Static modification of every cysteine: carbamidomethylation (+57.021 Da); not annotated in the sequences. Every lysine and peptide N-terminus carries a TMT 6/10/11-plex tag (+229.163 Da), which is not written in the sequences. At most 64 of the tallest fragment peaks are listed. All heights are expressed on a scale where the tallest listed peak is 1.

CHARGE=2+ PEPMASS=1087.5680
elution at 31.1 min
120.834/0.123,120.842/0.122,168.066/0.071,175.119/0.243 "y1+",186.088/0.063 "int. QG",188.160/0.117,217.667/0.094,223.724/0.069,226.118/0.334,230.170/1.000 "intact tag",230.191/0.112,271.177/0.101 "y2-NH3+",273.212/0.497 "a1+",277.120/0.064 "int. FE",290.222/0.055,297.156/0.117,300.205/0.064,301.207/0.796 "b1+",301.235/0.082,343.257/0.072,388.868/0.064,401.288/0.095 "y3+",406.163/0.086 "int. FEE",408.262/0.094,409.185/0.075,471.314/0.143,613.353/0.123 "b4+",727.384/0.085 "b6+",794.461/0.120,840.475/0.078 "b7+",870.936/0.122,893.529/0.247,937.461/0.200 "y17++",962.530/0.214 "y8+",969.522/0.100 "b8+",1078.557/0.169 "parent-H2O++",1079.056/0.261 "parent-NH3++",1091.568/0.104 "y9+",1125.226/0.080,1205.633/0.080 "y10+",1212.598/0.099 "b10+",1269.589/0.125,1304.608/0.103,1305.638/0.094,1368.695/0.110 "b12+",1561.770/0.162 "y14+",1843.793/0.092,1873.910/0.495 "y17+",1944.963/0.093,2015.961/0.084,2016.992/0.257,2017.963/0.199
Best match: APSQGGLENEGVFEELLR
ID confidence: near certain
Also possible: -
Molecular formula: C92[13C]4H153N24[15N]O32; Calculated mass: 2173.1218 Da; Precursor error: -0.2 ppm; Intensity explained: 60%; Bond coverage: 10 of 17; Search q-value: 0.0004; Protein match: Fanconi anemia group D2 protein (FANCD2, Q68Y81); Location: 38-55; Species: Gallus gallus; Precursor neutral mass: 2173.121 Da

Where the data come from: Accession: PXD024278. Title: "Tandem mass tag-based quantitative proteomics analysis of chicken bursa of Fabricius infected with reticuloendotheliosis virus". The sample derives from Gallus gallus. Conditions of this sample: strain: specific-pathogen-free chicken; material: bursa of Fabricius; fraction: 5. The enzyme used for digestion was trypsin. How were the spectra acquired? On Q Exactive Plus, using HCD.